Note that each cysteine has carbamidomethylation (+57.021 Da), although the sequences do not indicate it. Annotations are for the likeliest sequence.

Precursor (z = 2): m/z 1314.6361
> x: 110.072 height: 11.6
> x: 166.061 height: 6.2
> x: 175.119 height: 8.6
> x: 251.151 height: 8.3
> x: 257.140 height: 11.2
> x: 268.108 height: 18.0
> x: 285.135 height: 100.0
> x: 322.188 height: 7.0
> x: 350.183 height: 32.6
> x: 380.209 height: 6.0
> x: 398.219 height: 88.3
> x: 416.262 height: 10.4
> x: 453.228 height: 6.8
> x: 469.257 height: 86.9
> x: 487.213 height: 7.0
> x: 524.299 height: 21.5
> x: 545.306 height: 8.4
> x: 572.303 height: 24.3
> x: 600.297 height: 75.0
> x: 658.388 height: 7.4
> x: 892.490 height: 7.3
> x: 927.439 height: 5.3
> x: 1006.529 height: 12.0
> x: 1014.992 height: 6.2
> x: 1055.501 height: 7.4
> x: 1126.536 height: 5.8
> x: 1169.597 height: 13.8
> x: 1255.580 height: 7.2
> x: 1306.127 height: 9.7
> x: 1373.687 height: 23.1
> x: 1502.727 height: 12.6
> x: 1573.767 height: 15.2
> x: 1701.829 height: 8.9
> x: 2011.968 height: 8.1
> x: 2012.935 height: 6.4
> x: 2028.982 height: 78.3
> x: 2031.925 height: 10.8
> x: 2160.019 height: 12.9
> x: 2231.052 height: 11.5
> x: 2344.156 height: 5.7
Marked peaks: y1 +R at 175.119; y3 +QL at 416.262; y4 +E at 545.306; y5 +L at 658.388; y7 +SF at 892.490; y8 +N at 1006.529; y9 +Y at 1169.597; y11 +GF at 1373.687; y12 +E at 1502.727; y13 +A at 1573.767; y14 +Q at 1701.829; y17 +PTE at 2028.982; y17^2+ at 1014.992; y18 +M at 2160.019; y19 +A at 2231.052; b2 +FH at 285.135; b3 +L at 398.219; b4 +A at 469.257; b5 +M at 600.297; b8 +PTE at 927.439; b9 +Q at 1055.501; b10 +A at 1126.536; b11 +E at 1255.580; b3-18 at 380.209; a2 at 257.140; a5 at 572.303; prec-17^2+ at 1306.127; int(HL) at 251.151; int(HLA) at 322.188; int(HLAM) at 453.228; imm. H at 110.072
Peptide call: FHLAMPTEQAEGFYNSFLEQLR
Estimated probability: 99%
Next best: none found
Molecular formula: C120H174N30O35S
Calculated mass: 2627.2479 Da
Backbone bonds with an ion: 15 of 21
Order not shown by the fragments: F1-H2, P6-E8, G12-F13, S16-F17, Q20-L21

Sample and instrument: The sample was prepared from Homo sapiens. The spectra were recorded with HCD fragmentation.